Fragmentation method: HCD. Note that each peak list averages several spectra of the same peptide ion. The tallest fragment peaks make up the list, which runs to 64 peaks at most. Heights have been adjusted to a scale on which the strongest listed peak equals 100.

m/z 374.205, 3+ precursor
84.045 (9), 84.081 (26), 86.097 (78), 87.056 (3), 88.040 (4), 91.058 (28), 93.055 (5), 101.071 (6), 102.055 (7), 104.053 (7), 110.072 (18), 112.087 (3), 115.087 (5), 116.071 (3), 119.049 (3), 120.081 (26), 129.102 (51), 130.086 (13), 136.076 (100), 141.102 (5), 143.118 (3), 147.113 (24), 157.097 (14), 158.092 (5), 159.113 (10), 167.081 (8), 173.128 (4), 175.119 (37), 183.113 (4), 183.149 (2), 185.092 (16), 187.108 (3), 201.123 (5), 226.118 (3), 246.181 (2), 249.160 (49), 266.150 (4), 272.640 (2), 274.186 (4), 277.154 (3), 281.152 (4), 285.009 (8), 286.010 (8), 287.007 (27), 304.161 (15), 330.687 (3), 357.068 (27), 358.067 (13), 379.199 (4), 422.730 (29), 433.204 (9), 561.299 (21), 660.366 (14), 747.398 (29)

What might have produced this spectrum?
YIPSVKEER
How sure: almost certain, 99%

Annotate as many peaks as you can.
E-H2O immonium: 84.045
K-NH3 immonium: 84.081
L/I immonium: 86.097
E immonium: 102.055
R-NH3 immonium: 112.087
Y immonium: 136.076
int. PS-CO: 157.097
y1-NH3: 158.092
int. SV-CO: 159.113
int. PS-H2O: 167.081
y1: 175.119
int. PS: 185.092
int. SV: 187.108
a2: 249.160
y4-NH3^2+: 272.640
b2: 277.154
y4^2+: 281.152
y2: 304.161
y5^2+: 330.687
y7^2+: 422.730
y3: 433.204
y4: 561.299
y5: 660.366
y6: 747.398